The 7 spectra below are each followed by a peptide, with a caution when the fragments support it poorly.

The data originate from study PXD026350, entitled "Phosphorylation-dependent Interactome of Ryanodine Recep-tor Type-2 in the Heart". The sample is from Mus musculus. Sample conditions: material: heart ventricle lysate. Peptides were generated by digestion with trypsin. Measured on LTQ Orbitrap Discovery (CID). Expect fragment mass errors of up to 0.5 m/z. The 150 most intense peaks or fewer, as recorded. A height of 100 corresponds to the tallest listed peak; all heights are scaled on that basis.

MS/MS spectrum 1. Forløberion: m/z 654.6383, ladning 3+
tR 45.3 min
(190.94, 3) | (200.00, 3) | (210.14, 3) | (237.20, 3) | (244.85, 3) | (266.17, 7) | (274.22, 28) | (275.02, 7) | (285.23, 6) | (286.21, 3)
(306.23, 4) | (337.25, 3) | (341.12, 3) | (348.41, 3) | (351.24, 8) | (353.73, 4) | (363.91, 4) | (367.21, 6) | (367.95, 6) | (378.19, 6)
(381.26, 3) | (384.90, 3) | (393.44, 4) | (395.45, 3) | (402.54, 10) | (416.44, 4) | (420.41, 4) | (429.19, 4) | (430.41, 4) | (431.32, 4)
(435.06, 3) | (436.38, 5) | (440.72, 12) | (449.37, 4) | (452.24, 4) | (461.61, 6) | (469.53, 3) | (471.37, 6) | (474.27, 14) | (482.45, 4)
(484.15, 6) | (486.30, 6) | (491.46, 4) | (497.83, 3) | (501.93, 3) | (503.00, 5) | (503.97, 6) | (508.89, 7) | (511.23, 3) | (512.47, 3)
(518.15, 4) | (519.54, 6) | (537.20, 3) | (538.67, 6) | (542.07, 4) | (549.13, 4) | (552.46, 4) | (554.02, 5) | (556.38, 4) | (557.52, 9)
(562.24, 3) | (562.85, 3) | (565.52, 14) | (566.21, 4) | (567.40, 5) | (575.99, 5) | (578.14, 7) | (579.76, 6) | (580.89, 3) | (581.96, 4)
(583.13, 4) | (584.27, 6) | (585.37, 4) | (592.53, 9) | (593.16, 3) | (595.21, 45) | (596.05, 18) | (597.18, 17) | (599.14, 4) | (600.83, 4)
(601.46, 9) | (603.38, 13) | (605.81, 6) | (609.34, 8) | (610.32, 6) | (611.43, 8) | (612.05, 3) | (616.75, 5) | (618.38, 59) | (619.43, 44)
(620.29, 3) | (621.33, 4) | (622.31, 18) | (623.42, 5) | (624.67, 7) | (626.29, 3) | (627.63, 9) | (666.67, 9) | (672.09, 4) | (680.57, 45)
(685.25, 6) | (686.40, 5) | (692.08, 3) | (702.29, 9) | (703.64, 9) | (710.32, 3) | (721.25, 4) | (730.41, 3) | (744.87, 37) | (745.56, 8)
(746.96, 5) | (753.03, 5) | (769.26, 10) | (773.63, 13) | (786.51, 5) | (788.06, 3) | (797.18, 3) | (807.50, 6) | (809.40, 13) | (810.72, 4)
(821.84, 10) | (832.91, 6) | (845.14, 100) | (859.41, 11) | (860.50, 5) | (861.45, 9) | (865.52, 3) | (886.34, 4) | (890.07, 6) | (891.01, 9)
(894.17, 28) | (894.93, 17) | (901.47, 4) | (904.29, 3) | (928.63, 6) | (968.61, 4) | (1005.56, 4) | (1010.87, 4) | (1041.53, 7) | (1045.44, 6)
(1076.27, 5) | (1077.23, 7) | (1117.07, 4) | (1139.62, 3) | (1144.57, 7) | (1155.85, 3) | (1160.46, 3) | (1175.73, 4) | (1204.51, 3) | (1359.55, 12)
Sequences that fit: no peptide assigned

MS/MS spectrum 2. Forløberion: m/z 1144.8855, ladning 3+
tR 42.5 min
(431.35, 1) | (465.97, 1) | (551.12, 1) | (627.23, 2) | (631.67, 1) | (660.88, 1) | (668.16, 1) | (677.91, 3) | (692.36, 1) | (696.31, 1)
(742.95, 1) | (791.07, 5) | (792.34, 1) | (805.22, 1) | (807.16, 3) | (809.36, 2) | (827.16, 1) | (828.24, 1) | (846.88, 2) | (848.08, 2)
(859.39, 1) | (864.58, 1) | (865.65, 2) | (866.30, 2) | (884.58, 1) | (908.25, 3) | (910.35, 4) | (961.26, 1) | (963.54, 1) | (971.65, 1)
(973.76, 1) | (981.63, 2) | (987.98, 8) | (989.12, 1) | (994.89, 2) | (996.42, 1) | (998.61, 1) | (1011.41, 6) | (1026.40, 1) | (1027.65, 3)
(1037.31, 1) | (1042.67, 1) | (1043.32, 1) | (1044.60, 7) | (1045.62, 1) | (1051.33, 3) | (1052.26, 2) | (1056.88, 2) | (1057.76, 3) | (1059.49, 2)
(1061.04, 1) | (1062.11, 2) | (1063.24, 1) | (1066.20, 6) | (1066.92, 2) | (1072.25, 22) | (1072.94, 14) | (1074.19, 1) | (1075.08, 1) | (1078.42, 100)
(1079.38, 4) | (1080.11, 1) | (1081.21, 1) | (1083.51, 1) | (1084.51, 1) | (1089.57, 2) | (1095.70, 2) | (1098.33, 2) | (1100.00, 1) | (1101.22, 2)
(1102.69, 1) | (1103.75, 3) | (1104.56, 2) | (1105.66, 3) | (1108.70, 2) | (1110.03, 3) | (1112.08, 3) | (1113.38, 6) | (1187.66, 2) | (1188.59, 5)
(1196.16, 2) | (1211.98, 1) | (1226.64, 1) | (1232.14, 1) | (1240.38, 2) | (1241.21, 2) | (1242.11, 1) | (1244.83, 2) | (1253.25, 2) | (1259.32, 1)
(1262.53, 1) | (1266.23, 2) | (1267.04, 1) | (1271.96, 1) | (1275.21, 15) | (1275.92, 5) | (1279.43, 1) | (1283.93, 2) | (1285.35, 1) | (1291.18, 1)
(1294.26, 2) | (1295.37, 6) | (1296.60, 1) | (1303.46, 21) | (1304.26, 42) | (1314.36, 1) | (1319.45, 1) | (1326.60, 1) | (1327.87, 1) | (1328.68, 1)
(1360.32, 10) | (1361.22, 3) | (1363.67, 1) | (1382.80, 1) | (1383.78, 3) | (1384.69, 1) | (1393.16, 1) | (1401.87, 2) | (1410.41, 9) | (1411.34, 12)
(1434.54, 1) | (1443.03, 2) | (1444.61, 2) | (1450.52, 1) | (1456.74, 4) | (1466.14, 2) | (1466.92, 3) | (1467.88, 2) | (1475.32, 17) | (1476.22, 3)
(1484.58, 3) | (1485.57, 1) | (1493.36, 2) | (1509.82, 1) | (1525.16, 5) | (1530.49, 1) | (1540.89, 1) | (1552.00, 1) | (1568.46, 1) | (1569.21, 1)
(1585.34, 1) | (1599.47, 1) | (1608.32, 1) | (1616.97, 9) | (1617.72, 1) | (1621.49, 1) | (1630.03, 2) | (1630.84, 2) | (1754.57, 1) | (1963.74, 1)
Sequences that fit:
  SLPSVETLGC(+57.02)TSVIC(+71.04)SDKTGTLTTNQM(+15.99)SVC(+57.02)R (prob. 85%)
  something unlisted (prob. 15%)
Theoretical neutral mass: 3431.6041 Da
Intensity explained: 46%
Cleavages seen: 15 of 30
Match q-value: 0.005
Stretches of unproven order: S1-L2, P3-V5, T11-S12, I14-C15, S16-D17, T19-T23, N25-M27, S28-R31
What each peak is: 807.16 is y14^2 | 809.36 is b8-H2O | 866.30 is b9-H2O | 908.25 is y16^2 | 910.35 is y7 | 1011.41 is y8 | 1044.60 is b10 | 1045.62 is b10 13C | 1051.33 is y18^2 | 1072.25 is y29-H2O^3 | 1078.42 is y29^3 | 1101.22 is y19^2 | 1275.21 is y22^2 | 1303.46 is y23^2 | 1360.32 is y24^2 | 1410.41 is y25^2 | 1456.74 is b27^2 | 1475.32 is y26^2 | 1484.58 is y13 | 1485.57 is y13 13C | 1616.97 is y29^2

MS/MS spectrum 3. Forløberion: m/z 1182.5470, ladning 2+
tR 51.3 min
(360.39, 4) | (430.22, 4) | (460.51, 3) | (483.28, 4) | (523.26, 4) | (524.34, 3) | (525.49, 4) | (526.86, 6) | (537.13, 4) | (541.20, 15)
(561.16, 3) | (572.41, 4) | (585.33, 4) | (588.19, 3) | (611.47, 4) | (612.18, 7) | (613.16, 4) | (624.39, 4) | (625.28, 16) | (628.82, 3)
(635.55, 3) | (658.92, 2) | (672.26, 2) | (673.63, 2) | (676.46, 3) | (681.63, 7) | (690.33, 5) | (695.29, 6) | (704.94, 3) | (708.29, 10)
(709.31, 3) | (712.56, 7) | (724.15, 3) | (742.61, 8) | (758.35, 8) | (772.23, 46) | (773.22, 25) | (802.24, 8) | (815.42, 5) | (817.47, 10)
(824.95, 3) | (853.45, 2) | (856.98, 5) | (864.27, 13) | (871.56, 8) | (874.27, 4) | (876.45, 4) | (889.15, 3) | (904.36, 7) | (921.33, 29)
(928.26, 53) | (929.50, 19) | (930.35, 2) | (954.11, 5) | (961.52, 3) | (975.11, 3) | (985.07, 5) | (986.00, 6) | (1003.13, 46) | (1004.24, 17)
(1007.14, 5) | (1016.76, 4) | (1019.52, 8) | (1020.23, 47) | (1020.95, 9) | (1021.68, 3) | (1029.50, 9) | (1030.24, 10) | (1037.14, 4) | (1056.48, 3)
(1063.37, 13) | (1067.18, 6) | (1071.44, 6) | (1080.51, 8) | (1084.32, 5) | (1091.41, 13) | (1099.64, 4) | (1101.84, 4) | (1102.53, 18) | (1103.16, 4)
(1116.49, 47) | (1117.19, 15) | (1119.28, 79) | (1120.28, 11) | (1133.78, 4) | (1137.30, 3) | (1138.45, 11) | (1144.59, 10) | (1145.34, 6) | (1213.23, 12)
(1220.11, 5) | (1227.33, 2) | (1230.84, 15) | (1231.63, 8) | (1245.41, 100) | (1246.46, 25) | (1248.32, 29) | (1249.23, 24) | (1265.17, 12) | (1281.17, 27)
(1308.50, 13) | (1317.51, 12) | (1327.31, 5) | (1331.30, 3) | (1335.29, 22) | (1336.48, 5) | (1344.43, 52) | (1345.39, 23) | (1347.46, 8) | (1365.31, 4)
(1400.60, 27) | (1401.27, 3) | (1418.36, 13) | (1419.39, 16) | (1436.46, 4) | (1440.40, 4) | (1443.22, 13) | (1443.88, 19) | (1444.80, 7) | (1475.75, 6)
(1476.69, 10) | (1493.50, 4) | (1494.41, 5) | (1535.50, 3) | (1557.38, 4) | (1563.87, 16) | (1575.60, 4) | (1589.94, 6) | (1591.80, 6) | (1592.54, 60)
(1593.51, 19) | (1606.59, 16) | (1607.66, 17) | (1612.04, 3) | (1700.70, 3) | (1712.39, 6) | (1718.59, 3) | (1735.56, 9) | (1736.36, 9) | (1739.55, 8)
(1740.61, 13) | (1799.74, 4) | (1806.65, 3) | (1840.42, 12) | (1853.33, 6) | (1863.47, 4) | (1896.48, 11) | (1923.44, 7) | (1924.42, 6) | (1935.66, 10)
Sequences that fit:
  (+57.02)-WGEAGAEYVVESTGVFTTM(+15.99)EK (prob. 65%)
  something unlisted (prob. 35%)
What each peak is: 625.28 is y5 | 772.23 is y6 | 773.22 is y6 13C | 921.33 is b8 | 928.26 is y8 | 1020.23 is b9 | 1029.50 is y9 | 1116.49 is y10 | 1119.28 is b10 | 1120.28 is b10 13C | 1227.33 is y11-H2O | 1245.41 is y11 | 1246.46 is y11 13C | 1248.32 is b11 | 1249.23 is b11 13C | 1317.51 is b12-H2O | 1335.29 is b12 | 1336.48 is b12 13C | 1344.43 is y12 | 1345.39 is y12 13C | 1418.36 is b13-H2O | 1436.46 is b13 | 1493.50 is b14 | 1592.54 is b15 | 1593.51 is b15 13C | 1606.59 is y14 | 1607.66 is y14 13C | 1718.59 is y15-NH3 | 1735.56 is y15 | 1739.55 is b16 | 1806.65 is y16

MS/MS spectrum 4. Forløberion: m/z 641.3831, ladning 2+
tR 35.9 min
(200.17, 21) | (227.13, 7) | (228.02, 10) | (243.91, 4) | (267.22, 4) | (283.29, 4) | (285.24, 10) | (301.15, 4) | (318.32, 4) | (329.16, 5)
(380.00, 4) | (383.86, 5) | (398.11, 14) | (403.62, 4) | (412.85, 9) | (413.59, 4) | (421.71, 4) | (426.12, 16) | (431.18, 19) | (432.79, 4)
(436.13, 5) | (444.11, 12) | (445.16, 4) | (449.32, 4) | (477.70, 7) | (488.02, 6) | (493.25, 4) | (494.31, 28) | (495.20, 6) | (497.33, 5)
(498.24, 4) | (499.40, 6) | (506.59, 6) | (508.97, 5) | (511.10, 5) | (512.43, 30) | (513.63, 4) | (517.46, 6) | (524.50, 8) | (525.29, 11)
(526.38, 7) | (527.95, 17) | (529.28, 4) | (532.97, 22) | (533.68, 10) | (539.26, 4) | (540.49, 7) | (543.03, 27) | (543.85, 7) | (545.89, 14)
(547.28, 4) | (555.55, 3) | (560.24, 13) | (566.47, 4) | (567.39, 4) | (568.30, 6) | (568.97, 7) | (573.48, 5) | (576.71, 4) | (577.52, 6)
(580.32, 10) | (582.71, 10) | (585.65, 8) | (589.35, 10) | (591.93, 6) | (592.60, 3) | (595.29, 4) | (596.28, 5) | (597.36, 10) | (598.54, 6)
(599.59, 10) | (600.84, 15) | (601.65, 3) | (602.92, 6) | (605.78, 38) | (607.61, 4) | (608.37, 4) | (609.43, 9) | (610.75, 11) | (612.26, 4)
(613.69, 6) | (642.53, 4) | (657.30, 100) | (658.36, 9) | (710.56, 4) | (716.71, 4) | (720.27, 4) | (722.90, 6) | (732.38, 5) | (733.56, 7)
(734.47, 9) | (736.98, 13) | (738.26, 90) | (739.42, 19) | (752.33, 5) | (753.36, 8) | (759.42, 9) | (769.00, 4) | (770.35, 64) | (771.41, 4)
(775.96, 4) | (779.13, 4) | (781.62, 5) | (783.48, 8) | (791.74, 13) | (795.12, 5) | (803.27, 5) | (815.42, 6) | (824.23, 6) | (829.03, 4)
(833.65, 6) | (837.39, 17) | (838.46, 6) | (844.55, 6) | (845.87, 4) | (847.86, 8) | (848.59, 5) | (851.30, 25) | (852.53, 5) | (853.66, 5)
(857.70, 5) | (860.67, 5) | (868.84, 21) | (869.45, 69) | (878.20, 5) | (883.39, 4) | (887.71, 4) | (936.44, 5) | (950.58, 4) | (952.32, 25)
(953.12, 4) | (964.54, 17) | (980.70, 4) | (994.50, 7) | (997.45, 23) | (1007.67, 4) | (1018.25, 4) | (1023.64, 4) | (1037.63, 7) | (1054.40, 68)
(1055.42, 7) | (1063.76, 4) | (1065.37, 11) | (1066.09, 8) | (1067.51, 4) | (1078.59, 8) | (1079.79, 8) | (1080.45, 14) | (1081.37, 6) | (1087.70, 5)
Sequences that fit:
  (+57.02)-AVGKVIPELNGK (prob. 60%)
  something unlisted (prob. 40%)
What each peak is: 228.02 is b2 | 431.18 is y4 | 494.31 is b5-H2O | 512.43 is b5 | 513.63 is b5 13C | 527.95 is y10^2 | 560.24 is y5 | 597.36 is a6 | 657.30 is y6 | 658.36 is y6 13C | 752.33 is y7-H2O | 753.36 is y7-NH3 | 770.35 is y7 | 771.41 is y7 13C | 869.45 is y8 | 964.54 is b9 | 997.45 is y9 | 1054.40 is y10 | 1055.42 is y10 13C | 1078.59 is b10

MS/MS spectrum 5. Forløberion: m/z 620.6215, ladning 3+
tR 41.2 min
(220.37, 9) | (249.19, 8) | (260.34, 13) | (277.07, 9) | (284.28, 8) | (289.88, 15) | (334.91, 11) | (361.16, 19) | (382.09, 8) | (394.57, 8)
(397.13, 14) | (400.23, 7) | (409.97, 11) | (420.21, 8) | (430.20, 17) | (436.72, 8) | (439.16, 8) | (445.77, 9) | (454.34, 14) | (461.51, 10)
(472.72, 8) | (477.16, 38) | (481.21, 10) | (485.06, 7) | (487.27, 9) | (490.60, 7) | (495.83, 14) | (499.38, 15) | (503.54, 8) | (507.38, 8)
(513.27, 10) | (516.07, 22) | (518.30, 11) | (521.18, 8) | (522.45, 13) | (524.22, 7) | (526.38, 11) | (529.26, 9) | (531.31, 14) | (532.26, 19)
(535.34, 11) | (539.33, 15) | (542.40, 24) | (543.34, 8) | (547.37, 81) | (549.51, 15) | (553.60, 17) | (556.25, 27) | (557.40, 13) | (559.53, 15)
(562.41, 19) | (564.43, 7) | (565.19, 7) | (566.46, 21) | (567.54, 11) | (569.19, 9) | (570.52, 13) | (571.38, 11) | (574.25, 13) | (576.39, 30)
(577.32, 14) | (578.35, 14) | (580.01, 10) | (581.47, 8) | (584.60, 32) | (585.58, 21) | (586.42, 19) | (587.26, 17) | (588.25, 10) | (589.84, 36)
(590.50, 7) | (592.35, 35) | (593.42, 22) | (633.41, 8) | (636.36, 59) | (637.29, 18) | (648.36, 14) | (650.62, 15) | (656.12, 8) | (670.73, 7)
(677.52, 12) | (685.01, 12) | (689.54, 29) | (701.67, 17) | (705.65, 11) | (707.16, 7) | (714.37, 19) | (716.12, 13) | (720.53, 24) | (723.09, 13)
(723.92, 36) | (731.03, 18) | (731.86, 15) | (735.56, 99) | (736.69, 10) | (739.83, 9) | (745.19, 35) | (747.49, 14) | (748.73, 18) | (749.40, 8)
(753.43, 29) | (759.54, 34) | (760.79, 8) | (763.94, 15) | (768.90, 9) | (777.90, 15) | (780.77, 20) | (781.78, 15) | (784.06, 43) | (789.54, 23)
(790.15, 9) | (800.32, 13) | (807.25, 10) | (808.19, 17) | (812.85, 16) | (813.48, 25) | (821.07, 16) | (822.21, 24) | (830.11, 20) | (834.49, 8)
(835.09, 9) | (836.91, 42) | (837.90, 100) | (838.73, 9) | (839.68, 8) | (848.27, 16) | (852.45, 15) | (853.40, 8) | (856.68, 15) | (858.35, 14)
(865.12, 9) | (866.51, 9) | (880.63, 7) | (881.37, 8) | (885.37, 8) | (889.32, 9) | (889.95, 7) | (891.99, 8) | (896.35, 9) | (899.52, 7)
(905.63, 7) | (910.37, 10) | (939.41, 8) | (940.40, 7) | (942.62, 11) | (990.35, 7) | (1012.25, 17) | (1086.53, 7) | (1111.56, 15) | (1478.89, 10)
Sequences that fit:
  (+57.02)-KGADIM(+15.99)YTGTLDC(+57.02)WR (prob. 10%)
  KGAD(+57.02)IM(+15.99)YTGTLDC(+57.02)WR (prob. 10%)
  K(+57.02)GADIM(+15.99)YTGTLDC(+57.02)WR (prob. 5%)
  something unlisted (prob. 75%)
What each peak is, taking the likeliest candidate: 361.16 is y2 | 454.34 is y7^2 | 477.16 is b8^2 | 521.18 is y3 | 524.22 is b5-H2O | 542.40 is b5 | 543.34 is b5 13C | 547.37 is b10-H2O^2 | 556.25 is b10^2 | 636.36 is y4 | 637.29 is y4 13C | 670.73 is b12^2 | 689.54 is b6 | 749.40 is y5 | 837.90 is y14^2 | 852.45 is b7 | 853.40 is b7 13C | 1111.56 is b10

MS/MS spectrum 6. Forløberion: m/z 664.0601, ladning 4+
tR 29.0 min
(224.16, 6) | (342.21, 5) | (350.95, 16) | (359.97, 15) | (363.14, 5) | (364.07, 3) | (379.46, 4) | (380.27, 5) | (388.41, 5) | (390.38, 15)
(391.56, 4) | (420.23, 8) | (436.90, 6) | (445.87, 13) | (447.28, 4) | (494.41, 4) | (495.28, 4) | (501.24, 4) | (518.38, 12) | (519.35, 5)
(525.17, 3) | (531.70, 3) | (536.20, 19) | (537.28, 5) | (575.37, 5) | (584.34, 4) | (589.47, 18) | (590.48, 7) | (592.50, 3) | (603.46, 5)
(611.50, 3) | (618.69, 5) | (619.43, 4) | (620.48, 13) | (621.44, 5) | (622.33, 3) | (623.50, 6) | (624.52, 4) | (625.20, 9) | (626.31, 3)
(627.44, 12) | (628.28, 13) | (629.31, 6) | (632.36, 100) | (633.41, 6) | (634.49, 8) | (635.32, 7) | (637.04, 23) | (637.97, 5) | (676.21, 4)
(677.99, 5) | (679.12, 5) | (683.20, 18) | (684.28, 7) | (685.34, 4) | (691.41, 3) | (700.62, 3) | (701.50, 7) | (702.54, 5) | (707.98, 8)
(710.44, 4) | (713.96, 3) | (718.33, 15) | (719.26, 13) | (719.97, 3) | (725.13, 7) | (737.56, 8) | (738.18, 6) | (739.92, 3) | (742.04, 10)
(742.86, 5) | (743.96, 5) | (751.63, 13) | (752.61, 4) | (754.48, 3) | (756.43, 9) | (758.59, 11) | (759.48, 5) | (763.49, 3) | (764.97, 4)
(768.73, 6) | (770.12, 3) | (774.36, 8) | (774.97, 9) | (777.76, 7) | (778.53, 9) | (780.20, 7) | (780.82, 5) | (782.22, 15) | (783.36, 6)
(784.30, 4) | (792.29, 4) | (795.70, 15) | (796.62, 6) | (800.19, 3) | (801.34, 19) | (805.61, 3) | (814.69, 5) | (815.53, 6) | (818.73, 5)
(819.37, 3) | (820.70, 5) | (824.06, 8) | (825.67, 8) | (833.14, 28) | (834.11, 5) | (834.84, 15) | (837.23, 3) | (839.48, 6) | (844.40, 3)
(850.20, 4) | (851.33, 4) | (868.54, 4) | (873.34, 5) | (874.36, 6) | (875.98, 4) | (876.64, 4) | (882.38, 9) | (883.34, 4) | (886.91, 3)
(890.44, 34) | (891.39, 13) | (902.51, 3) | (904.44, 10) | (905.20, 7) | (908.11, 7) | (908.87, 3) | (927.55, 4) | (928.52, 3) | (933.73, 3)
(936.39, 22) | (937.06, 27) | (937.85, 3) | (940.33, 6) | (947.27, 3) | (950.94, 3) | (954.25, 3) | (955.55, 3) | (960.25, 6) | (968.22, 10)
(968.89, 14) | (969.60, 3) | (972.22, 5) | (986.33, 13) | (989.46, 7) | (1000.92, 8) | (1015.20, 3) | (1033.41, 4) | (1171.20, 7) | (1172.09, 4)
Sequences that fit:
  (+57.02)-HQGVM(+15.99)VGMGQKDC(+57.02)YVGDEAQSKR (prob. 55%)
  H(+57.02)QGVM(+15.99)VGMGQKDC(+57.02)YVGDEAQSKR (prob. 15%)
  something unlisted (prob. 30%)
What each peak is, taking the likeliest candidate: 359.97 is y6^2 | 390.38 is y3 | 391.56 is y3 13C | 445.87 is y8^2 | 518.38 is y4 | 519.35 is y4 13C | 589.47 is y5 | 590.48 is y5 13C | 718.33 is y6 | 751.63 is b13^2 | 778.53 is y13^2 | 782.22 is b7 | 783.36 is b7 13C | 824.06 is b14-H2O^2 | 833.14 is b14^2 or y7 | 882.38 is b15^2 | 890.44 is y8 | 891.39 is y8 13C | 936.39 is y16^2 | 968.89 is b17^2 | 989.46 is y9

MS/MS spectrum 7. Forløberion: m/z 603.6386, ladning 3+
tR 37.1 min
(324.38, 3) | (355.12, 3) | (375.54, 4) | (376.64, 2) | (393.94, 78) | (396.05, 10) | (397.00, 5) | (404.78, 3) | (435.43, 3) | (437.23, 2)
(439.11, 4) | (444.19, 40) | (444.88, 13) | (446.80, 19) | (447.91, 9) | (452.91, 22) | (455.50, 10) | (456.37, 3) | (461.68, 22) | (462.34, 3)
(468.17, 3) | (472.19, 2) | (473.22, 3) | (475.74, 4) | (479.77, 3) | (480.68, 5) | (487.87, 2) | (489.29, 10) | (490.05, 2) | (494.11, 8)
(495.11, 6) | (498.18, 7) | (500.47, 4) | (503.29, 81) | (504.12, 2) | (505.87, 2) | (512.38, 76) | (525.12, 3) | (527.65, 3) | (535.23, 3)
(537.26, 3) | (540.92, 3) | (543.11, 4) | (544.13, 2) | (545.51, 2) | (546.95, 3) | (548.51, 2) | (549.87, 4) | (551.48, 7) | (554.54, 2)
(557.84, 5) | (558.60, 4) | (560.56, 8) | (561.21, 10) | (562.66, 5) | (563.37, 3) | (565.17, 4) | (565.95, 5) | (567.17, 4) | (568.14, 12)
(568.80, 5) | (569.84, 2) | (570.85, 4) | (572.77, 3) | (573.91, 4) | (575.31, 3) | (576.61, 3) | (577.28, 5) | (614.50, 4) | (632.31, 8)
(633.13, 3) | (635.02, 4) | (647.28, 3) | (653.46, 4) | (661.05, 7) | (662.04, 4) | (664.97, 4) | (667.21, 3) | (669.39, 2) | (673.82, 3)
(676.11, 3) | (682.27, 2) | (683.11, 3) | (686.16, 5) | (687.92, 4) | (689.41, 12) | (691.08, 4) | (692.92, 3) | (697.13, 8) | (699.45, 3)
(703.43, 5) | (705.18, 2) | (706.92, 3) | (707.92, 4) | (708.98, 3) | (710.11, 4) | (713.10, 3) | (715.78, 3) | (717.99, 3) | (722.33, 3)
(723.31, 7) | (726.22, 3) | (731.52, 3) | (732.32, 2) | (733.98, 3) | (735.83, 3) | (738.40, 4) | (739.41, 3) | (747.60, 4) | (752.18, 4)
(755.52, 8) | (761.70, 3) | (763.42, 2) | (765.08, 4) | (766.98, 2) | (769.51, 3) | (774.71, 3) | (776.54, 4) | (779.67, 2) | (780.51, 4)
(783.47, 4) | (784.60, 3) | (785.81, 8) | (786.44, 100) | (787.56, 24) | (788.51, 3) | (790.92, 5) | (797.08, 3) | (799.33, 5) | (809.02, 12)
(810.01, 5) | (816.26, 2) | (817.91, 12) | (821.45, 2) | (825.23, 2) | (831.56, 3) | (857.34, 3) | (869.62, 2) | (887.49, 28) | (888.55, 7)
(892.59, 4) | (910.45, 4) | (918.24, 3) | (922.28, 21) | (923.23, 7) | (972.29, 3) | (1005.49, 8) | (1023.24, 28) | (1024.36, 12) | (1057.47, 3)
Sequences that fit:
  (+57.02)-C(+57.02)KSQFTITPGSEQIR (prob. 65%)
  C(+57.02)K(+57.02)SQFTITPGSEQIR (prob. 5%)
  something unlisted (prob. 30%)
What each peak is, taking the likeliest candidate: 393.94 is y7^2 | 444.19 is y8^2 | 452.91 is b7-H2O^2 | 461.68 is b7^2 | 503.29 is b8-H2O^2 | 512.38 is b8^2 | 560.56 is b9^2 | 561.21 is b4 | 632.31 is y5 | 633.13 is y5 13C | 689.41 is y6 | 697.13 is b12^2 | 786.44 is y7 | 787.56 is y7 13C | 809.02 is b14-H2O^2 | 817.91 is b14^2 | 887.49 is y8 | 888.55 is y8 13C | 922.28 is b7 | 923.23 is b7 13C | 1023.24 is b8 | 1024.36 is b8 13C